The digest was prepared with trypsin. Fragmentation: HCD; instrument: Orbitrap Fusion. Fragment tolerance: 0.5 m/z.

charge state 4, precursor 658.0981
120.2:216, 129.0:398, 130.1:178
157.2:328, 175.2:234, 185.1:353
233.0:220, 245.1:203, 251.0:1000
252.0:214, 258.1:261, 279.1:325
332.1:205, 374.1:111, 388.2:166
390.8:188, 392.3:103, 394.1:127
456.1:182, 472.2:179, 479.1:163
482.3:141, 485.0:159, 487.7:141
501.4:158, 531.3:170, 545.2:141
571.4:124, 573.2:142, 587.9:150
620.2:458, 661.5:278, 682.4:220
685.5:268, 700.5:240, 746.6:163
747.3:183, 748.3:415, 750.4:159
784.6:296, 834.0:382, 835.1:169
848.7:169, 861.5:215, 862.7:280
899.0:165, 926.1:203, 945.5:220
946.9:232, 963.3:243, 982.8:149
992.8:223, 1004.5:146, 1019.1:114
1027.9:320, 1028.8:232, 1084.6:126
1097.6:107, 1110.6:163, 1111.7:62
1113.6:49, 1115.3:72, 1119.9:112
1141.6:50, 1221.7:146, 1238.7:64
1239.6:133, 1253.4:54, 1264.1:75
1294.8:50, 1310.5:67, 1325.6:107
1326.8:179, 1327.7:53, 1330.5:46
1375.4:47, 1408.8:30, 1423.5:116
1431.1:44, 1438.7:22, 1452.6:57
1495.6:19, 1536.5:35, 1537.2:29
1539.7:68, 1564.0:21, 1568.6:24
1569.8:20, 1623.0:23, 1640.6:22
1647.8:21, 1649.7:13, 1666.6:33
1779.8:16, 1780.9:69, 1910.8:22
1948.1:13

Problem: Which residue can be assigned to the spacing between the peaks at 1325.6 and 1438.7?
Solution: The difference is 113.1, which corresponds to leucine or isoleucine (L/I), residue mass 113.1.

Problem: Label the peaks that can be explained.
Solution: 120.2 imm F; 129.0 y1-H2O; 251.0 a2; 258.1 y2-NH3; 279.1 b2; 374.1 b3-H2O; 388.2 y3; 392.3 b3; 501.4 y4; 571.4 y9^2; 620.2 y10^2; 685.5 y18^3; 748.3 b20^3; 784.6 y13^2 or y21^3; 848.7 y14^2; 1004.5 y8; 1027.9 y18^2; 1110.6 y20-H2O^2; 1119.9 y20^2; 1141.6 y9; 1221.7 y10-NH3; 1238.7 y10; 1325.6 y11; 1438.7 y12

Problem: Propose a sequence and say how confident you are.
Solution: MFLALAGDDKEISPHELFNILQK, 99%

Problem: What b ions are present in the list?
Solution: b2, b3 and b20.

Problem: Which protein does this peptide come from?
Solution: Calpain-2 catalytic subunit (capn2.L, Q6P415), residues 536 to 558; number of other genes with the same peptide: 1.

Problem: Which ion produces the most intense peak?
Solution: The m/z 251.0 peak is a2, meaning the first 2 residues (MF), charge 1+, minus CO.

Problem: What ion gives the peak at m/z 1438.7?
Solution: Assignment for m/z 1438.7: y12, i.e. the last 12 residues (ISPHELFNILQK), charge 1+.